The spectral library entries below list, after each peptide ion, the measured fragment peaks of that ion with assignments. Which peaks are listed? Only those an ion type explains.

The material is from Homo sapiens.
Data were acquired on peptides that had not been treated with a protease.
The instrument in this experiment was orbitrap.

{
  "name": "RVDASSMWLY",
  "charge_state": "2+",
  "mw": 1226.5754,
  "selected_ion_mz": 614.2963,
  "peak_list": [[86.0969, 45, "immonium L/I"], [104.0532, 4, "immonium M"], [136.0757, 14, "immonium Y"], [159.0917, 40, "immonium W"], [182.0812, 17, "y1"], [272.1754, 3, "internal-WL-28"], [295.1649, 13, "y2"], [300.1709, 2, "internal-WL"], [318.1281, 1, "internal-MW"], [371.2035, 2, "b3"], [529.2742, 1, "b5"], [598.2913, 3, "b6-18"], [616.3043, 9, "b6"], [719.3503, 10, "a7"], [729.3345, 3, "b7-18"], [747.3453, 75, "b7"], [905.4296, 28, "a8"], [933.4237, 100, "b8"], [1018.5126, 10, "a9"], [1046.5089, 17, "b9"]]
}
ID confidence: high, 99%

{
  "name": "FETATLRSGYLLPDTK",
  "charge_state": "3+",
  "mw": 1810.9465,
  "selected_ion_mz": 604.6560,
  "peak_list": [[129.1027, 14, "y1-18"], [130.0867, 4, "y1-17"], [136.0761, 24, "immonium Y"], [147.1134, 5, "y1"], [230.1500, 4, "y2-18"], [248.1609, 51, "y2"], [249.1237, 62, "a2"], [277.1188, 35, "b2"], [314.1343, 5, "internal-PDT"], [442.2311, 7, "y4-18"], [460.2419, 67, "y4"], [573.3249, 7, "y5"], [682.3831, 18, "y12^2"], [717.9060, 17, "y13^2"], [832.9459, 8, "y15^2"], [1535.8440, 100, "y14"]]
}
ID confidence: high, 99%